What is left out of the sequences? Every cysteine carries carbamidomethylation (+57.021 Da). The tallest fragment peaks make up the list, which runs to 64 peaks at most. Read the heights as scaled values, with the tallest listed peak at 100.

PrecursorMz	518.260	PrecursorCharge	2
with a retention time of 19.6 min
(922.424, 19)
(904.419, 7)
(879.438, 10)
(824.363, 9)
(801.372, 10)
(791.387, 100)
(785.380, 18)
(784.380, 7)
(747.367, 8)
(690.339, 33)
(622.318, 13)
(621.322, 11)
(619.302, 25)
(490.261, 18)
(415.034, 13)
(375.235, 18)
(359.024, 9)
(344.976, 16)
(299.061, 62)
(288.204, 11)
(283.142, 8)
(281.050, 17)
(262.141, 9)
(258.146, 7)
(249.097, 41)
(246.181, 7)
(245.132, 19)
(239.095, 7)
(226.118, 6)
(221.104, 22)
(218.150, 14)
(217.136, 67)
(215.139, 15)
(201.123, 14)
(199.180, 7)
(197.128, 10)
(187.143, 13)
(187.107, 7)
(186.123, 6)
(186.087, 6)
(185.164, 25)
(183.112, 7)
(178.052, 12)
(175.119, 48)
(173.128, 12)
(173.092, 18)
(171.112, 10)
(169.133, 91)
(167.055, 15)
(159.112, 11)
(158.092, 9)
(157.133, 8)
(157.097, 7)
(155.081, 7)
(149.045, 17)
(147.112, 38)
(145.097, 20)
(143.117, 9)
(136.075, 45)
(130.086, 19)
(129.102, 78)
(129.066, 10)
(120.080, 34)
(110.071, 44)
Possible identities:
1. LMTAEDVTR, high
Modifications: none; Molecular formula: C42H74N12O16S; Monoisotopic mass: 1034.5066 Da; Intensity explained: 28%; Backbone bonds with an ion: 7 of 8; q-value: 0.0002
Identified fragments: [(158.092, "y1-NH3"), (175.119, "y1"), (217.136, "a2"), (245.132, "b2"), (375.235, "y3"), (490.261, "y4"), (619.302, "y5"), (690.339, "y6"), (791.387, "y7"), (904.419, "y8-H2O"), (922.424, "y8")]

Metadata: The sample: organism: human gut metagenome; material: feces (ex vivo cultured gut microbiota). The peptides result from digestion with trypsin. Precursors were fragmented using HCD; instrument: Orbitrap Exploris 480.